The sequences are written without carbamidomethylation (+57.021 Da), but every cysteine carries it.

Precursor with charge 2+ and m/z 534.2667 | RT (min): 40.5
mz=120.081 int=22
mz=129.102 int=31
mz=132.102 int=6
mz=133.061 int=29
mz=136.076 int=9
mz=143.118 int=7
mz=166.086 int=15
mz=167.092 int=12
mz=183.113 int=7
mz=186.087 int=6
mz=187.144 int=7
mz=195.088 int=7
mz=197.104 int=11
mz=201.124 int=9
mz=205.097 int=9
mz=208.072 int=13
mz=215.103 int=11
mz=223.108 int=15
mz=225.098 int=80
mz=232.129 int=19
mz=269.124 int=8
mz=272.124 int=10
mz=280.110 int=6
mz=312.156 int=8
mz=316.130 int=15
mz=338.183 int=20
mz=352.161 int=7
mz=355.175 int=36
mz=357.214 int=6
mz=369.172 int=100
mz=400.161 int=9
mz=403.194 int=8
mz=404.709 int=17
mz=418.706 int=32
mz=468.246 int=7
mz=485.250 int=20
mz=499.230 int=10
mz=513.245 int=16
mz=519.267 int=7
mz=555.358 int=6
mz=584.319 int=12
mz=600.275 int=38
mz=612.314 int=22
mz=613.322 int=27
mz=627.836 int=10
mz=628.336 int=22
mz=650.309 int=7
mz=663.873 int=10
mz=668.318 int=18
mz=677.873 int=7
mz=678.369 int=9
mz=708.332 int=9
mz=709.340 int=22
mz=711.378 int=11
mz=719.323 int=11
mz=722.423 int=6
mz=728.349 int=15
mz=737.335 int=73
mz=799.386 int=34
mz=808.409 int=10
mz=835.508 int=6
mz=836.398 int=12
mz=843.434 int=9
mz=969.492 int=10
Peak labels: 133.061 y1, 232.129 y2, 843.434 y7, 225.098 b2, 338.183 b3, 485.250 b4, 600.275 b5, 737.335 b6, 369.172 b6 2+, 836.398 b7, 418.706 b7 2+, 215.103 y2-NH3, 719.323 b6-H2O, 197.104 a2, 709.340 a6, 808.409 a7, 352.161 int DHV, 400.161 int FDH, 499.230 int FDHV, 513.245 int HLFD, 120.081 imm(F)
Best hit: SHLFDHVVN, very high, 99%
Modifications: none; Theoretical neutral mass: 1066.5196 Da; Error: -0.7 ppm; Intensity explained: 52%; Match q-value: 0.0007; Protein match: Unconventional myosin-VI (MYO6, Q9UM54); Position in protein: 429-437; Measured neutral mass: 1066.519 Da

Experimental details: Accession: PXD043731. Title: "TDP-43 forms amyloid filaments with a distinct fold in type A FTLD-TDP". The sample comes from Homo sapiens. Protease: chymotrypsin. Spectra from Orbitrap Eclipse, fragmentation method HCD.